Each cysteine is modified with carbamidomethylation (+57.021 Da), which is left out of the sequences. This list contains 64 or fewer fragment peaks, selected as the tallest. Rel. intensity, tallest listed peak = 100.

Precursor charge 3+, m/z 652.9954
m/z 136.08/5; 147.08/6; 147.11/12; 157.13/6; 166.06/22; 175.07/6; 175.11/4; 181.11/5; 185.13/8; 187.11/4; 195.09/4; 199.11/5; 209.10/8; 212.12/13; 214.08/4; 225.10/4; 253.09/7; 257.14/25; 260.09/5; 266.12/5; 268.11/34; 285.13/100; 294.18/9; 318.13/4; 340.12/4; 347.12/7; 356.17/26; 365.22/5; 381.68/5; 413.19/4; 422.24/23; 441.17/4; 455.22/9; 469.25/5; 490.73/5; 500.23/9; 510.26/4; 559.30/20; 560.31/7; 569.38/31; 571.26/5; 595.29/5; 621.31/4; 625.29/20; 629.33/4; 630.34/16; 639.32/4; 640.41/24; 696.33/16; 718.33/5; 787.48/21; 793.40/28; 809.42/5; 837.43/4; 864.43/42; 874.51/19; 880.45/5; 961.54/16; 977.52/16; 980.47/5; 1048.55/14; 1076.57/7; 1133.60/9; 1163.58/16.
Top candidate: FHALTSHDAIAYAHGAFK (prob. 99%)
Monoisotopic mass: 1955.9642 Da | Mass error: +0.1 ppm | Explained intensity: 56% | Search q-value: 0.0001 | Protein's organism: Helicobacter pylori
Matched peaks: 285.13 b2, 864.43 y8, 793.40 y7, 356.17 b3, 257.14 a2, 422.24 y4, 559.30 y5, 1163.58 y11, 977.52 y9, 630.34 y6, 1048.55 y10, 147.11 y1, 294.18 y2, 455.22 b8++, 209.10 int. HA, 185.13 int. AL, 253.09 int. HD, 157.13 int. AL-CO, 365.22 y3, 490.73 b9++, 181.11 int. HA-CO, 266.12 int. AHG, 136.08 imm(Y), 469.25 b4, 195.09 int. HG, 413.19 int. HGAF, 639.32 b6-H2O, 225.10 int. SH, 340.12 int. SHD, 441.17 int. TSHD

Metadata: Sample conditions: organism: Helicobacter pylori. Enzyme: trypsin.